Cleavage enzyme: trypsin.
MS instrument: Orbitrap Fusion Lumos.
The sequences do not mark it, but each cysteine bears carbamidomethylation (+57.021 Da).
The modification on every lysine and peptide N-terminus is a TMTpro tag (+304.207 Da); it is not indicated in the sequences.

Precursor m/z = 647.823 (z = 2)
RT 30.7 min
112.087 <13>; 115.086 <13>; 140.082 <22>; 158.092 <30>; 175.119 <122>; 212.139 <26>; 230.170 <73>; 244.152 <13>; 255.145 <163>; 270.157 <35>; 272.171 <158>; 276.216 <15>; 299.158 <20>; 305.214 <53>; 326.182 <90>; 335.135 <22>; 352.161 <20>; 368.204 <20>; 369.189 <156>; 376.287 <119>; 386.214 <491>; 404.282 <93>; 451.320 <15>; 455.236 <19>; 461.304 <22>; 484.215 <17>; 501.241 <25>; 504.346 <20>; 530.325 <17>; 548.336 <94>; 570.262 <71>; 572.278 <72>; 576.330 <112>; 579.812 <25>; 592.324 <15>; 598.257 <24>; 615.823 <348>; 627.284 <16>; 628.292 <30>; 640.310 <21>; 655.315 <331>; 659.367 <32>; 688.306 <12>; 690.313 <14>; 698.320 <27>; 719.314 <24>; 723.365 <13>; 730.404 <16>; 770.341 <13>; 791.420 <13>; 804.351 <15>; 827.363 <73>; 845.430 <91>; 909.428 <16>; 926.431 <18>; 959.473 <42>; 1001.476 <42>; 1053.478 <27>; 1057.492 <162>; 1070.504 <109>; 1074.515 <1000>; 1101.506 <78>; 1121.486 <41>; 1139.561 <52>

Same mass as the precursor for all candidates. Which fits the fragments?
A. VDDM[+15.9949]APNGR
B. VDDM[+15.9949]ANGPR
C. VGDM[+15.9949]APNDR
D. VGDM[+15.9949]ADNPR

Choose D, VGDM[+15.9949]ADNPR.

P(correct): 99%
Ions assigned:
immonium R-17	112.087
y1-17	158.092
y1	175.119
y2-17	255.145
y2	272.171
cleaved tag	305.214
y3-18	368.204
y3-17	369.189
a1	376.287
y3	386.214
b1	404.282
b2	461.304
y4-17	484.215
y4	501.241
a3	548.336
y5	572.278
b3	576.330
precursor-64(2+)	615.823
y6-64	655.315
b4-64	659.367
y6	719.314
b4	723.365
b5-64	730.404
y7-64	770.341
y8-64	827.363
b6-64	845.430
b6	909.428
b7-64	959.473